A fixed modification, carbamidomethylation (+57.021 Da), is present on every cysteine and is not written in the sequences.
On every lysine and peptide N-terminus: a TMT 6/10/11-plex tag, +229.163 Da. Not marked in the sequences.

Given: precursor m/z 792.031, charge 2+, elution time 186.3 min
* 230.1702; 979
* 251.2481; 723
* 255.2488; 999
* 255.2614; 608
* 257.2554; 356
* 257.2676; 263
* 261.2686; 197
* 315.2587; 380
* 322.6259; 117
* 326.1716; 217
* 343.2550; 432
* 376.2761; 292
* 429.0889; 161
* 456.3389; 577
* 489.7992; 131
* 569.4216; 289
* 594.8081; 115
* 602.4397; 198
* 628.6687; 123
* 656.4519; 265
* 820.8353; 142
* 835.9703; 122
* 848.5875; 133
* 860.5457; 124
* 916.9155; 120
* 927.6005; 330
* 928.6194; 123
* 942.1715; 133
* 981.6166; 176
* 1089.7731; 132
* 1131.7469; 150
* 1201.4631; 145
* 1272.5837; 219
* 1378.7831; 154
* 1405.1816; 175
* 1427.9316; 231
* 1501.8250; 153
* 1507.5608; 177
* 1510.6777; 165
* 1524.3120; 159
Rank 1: ILLSPLDILK
Confidence: 98%
Modified residues: only the fixed ones
Monoisotopic mass: 1582.0475 Da
Matched intensity: 40%
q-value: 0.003
Protein's organism: Cyprinodon variegatus
Measured neutral mass: 1582.047 Da
Fragment annotation:
* 230.1702; 979 = intact tag
* 251.2481; 723 = ?
* 255.2488; 999 = ?
* 255.2614; 608 = ?
* 257.2554; 356 = ?
* 257.2676; 263 = ?
* 261.2686; 197 = ?
* 315.2587; 380 = a1
* 322.6259; 117 = ?
* 326.1716; 217 = internal PLD
* 343.2550; 432 = b1
* 376.2761; 292 = y1
* 429.0889; 161 = ?
* 456.3389; 577 = b2
* 489.7992; 131 = ?
* 569.4216; 289 = b3
* 594.8081; 115 = ?
* 602.4397; 198 = y3
* 628.6687; 123 = ?
* 656.4519; 265 = b4
* 820.8353; 142 = ?
* 835.9703; 122 = ?
* 848.5875; 133 = b6-H2O
* 860.5457; 124 = ?
* 916.9155; 120 = ?
* 927.6005; 330 = y6
* 928.6194; 123 = ?
* 942.1715; 133 = ?
* 981.6166; 176 = b7
* 1089.7731; 132 = ?
* 1131.7469; 150 = ?
* 1201.4631; 145 = ?
* 1272.5837; 219 = ?
* 1378.7831; 154 = ?
* 1405.1816; 175 = ?
* 1427.9316; 231 = ?
* 1501.8250; 153 = ?
* 1507.5608; 177 = ?
* 1510.6777; 165 = ?
* 1524.3120; 159 = ?

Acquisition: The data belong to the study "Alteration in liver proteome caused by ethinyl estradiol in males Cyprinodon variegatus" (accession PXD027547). Species sampled: Cyprinodon variegatus. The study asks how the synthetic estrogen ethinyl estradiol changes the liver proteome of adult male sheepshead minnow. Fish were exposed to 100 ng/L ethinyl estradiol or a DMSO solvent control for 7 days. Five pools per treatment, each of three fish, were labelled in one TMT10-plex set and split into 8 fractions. Experimental condition: run type: fraction series; material: liver; sex: male; TMT mix: 5 ethinyl estradiol 100 ng/L pools and 5 solvent control (DMSO) pools; time: 7 days exposure. Proteins were subjected to digestion with trypsin. The instrument used was LTQ Orbitrap Elite.